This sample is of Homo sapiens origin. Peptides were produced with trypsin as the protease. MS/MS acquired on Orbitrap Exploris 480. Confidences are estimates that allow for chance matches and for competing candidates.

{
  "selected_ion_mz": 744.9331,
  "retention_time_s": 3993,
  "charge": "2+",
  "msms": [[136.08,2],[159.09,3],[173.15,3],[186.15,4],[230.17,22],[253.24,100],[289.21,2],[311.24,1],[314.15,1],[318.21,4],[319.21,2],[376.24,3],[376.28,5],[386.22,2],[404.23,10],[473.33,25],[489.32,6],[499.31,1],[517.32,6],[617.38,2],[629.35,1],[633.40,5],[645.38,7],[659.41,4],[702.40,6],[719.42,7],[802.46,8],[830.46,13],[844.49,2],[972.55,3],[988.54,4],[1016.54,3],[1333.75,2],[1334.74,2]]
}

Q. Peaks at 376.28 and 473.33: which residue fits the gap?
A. The match is proline (P): gap 97.05, residue mass 97.05.

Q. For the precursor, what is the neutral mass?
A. 1487.852 Da, obtained as 2 × (m/z − 1.00728).

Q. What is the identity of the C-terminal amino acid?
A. Lysine (K).

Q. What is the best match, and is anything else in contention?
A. (tmt)-SSIQGQWPK(tmt)
ID confidence: 0.99
Alternative assignments: none in contention

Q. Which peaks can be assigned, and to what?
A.
159.09	Imm-W
230.17	tag ion
289.21	a1
314.15	QGQ internal
376.24	a2
376.28	y1
386.22	b2-H2O
404.23	b2
473.33	y2
489.32	a3
499.31	b3-H2O
517.32	b3
617.38	a4
645.38	b4
659.41	y3
702.40	b5
802.46	a6
830.46	b6
844.49	y5
972.55	y6
988.54	a7
1016.54	b7